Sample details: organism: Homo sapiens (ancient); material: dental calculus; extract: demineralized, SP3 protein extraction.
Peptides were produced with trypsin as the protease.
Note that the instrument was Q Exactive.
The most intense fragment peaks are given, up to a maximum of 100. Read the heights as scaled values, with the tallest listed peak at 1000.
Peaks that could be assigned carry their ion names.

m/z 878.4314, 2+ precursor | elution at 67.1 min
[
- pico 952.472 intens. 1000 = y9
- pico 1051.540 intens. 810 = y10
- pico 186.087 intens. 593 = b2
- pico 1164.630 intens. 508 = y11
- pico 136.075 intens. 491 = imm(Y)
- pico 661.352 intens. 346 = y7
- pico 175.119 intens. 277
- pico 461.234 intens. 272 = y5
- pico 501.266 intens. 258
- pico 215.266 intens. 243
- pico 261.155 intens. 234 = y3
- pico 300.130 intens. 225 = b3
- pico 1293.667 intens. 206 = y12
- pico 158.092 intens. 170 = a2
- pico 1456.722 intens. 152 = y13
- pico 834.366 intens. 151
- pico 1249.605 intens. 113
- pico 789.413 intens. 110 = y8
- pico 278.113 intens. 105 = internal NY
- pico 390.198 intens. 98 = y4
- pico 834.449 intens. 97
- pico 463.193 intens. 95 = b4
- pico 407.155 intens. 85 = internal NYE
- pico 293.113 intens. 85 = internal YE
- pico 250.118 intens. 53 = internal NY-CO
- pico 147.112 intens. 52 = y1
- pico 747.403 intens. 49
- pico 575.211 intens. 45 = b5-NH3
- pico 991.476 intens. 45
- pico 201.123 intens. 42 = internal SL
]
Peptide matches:
- NANYEIVYQSLAEGGK (0.99)
PTMs: none | Intensity explained: 82% | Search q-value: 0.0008 | Order not shown by the fragments: N1-A2, S10-L11